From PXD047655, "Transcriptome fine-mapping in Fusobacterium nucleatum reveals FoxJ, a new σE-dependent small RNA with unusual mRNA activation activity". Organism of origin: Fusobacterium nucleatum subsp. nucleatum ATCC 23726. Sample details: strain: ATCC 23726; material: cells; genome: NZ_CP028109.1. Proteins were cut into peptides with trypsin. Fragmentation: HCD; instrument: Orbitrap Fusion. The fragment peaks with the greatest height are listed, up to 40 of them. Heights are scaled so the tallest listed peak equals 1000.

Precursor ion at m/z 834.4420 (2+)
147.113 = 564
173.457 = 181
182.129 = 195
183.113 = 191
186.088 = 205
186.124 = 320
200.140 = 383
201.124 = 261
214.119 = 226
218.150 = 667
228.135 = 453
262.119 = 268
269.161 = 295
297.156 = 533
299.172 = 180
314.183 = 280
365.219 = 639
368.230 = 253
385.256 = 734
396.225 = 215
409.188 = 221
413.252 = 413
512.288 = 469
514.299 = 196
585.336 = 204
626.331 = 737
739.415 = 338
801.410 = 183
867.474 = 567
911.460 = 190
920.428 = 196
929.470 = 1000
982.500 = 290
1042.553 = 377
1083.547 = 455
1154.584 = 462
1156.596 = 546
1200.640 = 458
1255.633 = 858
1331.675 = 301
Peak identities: [(147.11, "y1"), (182.13, "b2-H2O"), (183.11, "b2-NH3"), (186.09, "int(AN)"), (186.12, "int(NV-CO)"), (200.14, "b2"), (201.12, "y2-NH3"), (214.12, "int(NV)"), (218.15, "y2"), (228.14, "int(IN)"), (262.12, "int(NF)"), (297.16, "b3-NH3"), (299.17, "int(AIN)"), (314.18, "b3"), (365.22, "y3"), (385.26, "a4"), (396.23, "b4-NH3"), (409.19, "int(NFF)"), (413.25, "b4"), (512.29, "y4"), (514.30, "b5"), (585.34, "b6"), (626.33, "y5"), (739.42, "y6"), (801.41, "b8"), (867.47, "y8"), (911.46, "b10-H2O"), (929.47, "b10"), (982.50, "y9"), (1042.55, "b11"), (1083.55, "y10"), (1154.58, "y11"), (1156.60, "b12"), (1255.63, "y12")]
Peptide: KANVTATDGAINFFAK
Confidence in the match: 0.99
Next best: none close
Formula: C75H118N20O23 | Monoisotopic mass: 1666.8679 Da | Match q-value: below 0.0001